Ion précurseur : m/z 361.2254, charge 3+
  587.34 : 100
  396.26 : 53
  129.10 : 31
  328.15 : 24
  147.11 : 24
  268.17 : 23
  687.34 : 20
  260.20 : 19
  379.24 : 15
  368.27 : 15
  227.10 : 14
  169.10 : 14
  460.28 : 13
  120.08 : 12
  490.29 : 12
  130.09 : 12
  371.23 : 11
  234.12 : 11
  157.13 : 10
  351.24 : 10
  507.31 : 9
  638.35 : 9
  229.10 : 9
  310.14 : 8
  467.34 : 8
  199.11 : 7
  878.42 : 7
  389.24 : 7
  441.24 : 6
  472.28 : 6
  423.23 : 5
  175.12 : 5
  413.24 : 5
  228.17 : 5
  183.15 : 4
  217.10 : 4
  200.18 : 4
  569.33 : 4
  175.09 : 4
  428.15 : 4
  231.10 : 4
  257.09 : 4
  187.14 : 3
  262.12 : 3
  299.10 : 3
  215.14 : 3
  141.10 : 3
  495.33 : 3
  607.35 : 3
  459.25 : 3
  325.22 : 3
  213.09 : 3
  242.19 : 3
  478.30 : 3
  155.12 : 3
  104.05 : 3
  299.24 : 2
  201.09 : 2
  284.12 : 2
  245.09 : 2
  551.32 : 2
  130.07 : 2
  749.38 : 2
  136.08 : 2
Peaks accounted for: 147.11 is y1 +K | 260.20 is y2 +L | 490.29 is y4 +ET | 587.34 is y5 +P | 228.17 is b2 +KV | 325.22 is b3 +P | 396.26 is b4 +A | 495.33 is b5 +V | 129.10 is y1-18 | 130.09 is y1-17 | 242.19 is y2-18 | 472.28 is y4-18 | 569.33 is y5-18 | 379.24 is b4-17 | 478.30 is b5-17 | 200.18 is a2 | 368.27 is a4 | 467.34 is a5 | 141.10 is int. PA-28 | 169.10 is int. PA | 187.14 is int. TL-28 | 199.11 is int. PE-28 | 213.09 is int. ET-18 | 215.14 is int. TL | 227.10 is int. PE | 231.10 is int. ET | 268.17 is int. VPA | 310.14 is int. PET-18 | 328.15 is int. PET | 441.24 is int. PETL
Rank 1: KVPAVPETLK
Confidence: fairly confident, 90%
Competing matches: KVPAVPTELK (doubtful, 10%)
Modified residues: none
Monoisotopic mass: 1080.6543 Da
Cleavages seen: 7 of 9
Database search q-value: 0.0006
Protein match: Large ribosomal subunit protein uL30 (Rpl7, P14148)
Residues: 32-41
Species: Mus musculus
Residues whose order the peaks leave open: K1-V2, E7-T8

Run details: The specimen is from Mus musculus. Digestion was done with trypsin. MS instrument: Q Exactive HF. Fragment m/z values are singly charged equivalents where a charge could be assigned, and as recorded otherwise.